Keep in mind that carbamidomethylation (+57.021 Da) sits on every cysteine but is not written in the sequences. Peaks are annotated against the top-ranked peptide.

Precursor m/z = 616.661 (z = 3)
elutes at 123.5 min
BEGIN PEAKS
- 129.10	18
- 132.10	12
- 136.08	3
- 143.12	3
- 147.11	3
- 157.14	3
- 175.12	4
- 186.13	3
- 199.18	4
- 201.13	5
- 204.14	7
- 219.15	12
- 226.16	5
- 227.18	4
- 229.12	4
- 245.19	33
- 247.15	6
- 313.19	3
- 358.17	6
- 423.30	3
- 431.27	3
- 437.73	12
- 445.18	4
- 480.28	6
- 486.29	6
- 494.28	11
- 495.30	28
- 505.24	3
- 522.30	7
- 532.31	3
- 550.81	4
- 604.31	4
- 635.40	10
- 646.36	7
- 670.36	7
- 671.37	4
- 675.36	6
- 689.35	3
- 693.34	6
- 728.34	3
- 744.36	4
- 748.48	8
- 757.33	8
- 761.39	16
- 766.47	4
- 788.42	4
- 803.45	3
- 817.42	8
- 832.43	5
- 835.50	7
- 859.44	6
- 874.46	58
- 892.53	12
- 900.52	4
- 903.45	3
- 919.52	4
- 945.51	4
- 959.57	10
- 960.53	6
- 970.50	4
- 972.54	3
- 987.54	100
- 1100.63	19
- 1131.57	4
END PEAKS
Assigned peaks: 129.10: y1-18; 147.11: y1; 186.13: y2-18; 204.14: y2; 219.15: a2; 247.15: b2; 358.17: LDE internal; 431.27: y4; 437.73: y8^2; 532.31: y5; 604.31: b5; 646.36: y6; 744.36: y7-17; 761.39: y7; 832.43: b7; 874.46: y8; 903.45: b8; 945.51: y9; 1131.57: y11
Likeliest peptide: FVLDEIDAALDNTNIGK (almost certain, 99%)
Monoisotopic mass: 1846.9313 Da
Cleavages seen: 12 of 16
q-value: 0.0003
Protein match: Structural maintenance of chromosomes protein 1A (SMC1A, Q14683)
Residues: 1153-1169
Observed mass: 1846.961 Da
Stretches of unproven order: F1-V2, L3-E5, N14-I15

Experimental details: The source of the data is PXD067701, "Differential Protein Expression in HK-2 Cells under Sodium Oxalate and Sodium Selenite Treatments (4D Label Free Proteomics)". Species sampled: Homo sapiens. The sample: strain: HK-2; material: cells; treatment: sodium oxalate. enzyme=trypsin. MS/MS on Q Exactive, fragmentation by HCD.